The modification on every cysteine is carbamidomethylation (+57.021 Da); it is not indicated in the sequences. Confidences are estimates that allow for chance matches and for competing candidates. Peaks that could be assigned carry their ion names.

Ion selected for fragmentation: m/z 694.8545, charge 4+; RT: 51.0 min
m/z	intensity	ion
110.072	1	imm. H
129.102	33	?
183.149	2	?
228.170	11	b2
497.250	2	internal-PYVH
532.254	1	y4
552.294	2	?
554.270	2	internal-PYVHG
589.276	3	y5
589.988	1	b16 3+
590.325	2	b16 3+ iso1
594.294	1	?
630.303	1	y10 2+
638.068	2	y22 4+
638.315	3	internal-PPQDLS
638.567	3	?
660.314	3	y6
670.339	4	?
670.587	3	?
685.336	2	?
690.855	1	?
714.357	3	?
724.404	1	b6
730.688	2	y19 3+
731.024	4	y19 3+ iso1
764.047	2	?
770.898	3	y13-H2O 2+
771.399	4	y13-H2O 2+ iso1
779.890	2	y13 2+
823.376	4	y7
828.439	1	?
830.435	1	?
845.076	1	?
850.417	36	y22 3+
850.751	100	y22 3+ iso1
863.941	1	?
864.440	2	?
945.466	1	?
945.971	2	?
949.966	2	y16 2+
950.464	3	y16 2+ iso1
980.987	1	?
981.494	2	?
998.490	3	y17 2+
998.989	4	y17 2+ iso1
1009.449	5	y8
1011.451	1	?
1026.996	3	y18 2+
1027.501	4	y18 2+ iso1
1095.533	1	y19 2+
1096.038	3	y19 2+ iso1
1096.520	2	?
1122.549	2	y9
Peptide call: VKPYVHGPPQDLSVHLWYAGPMER (near certain, 99%)

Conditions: The biological source of the sample is Homo sapiens. Digest: trypsin. Ion dissociation was performed by HCD.